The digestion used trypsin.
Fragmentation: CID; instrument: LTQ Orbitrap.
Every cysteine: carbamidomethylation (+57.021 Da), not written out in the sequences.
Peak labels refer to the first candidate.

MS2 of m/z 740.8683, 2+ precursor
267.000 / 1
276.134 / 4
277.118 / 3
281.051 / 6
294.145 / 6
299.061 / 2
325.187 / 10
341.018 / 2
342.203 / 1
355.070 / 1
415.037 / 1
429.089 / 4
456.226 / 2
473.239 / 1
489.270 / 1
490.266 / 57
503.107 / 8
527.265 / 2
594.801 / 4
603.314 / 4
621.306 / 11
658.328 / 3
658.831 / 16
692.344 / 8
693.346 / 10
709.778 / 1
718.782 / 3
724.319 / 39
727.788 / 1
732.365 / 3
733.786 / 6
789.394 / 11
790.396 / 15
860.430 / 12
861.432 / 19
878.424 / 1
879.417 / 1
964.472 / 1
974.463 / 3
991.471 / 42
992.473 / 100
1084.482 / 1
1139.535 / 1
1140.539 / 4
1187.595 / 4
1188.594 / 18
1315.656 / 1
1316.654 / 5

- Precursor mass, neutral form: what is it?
  It is 1479.722 Da, since (m/z − 1.00728) × 2 gives that value.

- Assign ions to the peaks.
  {"y2-H2O": 276.134, "y2-NH3": 277.118, "y2": 294.145, "internal PVQ": 325.187, "b3": 342.203, "internal MPVQ": 456.226, "y4-NH3": 473.239, "b4": 489.270, "y4": 490.266, "b6": 603.314, "y5": 621.306, "y6": 692.344, "b7": 789.394, "b8": 860.430, "y7": 878.424, "b9": 991.471, "y9": 992.473, "y10": 1139.535, "b11": 1187.595, "b12": 1315.656}

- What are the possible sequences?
  #1 IVEFGGWAMPVQF: firm

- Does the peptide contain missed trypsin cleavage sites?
  No, none.